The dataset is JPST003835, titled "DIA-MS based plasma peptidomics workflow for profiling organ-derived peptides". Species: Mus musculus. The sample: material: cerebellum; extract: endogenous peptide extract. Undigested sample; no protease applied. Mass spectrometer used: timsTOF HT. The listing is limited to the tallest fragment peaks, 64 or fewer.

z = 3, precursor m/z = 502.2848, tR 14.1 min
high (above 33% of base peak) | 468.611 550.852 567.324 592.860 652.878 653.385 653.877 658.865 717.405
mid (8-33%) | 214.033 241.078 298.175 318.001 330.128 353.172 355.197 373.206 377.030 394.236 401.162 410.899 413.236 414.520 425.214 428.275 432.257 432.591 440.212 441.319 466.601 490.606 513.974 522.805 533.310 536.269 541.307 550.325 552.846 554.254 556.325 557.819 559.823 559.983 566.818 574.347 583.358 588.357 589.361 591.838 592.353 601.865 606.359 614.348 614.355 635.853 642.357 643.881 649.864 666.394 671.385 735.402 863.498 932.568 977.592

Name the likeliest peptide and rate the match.
AEEAKLKAKYPSLG
Confidence: near certain

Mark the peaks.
{"int(PSL)": 298.175, "b_3+": 330.128, "y_4-H2O+": 355.197, "y_4+": 373.206, "b_4+": 401.162, "y_8++": 432.257, "int(AKLK)": 441.319, "y_5+": 536.269, "y_10++": 552.846, "b_10-H2O++": 557.819, "b_10++": 566.818, "y_11++": 588.357, "a_6+": 614.348, "b_6+": 642.357, "y_12-H2O++": 643.881, "b_12-H2O++": 649.864, "y_12++": 652.878, "b_12++": 658.865, "y_13++": 717.405, "y_7+": 735.402, "y_8+": 863.498}

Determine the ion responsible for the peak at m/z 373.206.
The ion y_4+ accounts for m/z 373.206: the last 4 residues (PSLG), charge 1+.

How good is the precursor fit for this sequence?
With a calculated m/z of 502.2838, the error comes to +1.9 ppm.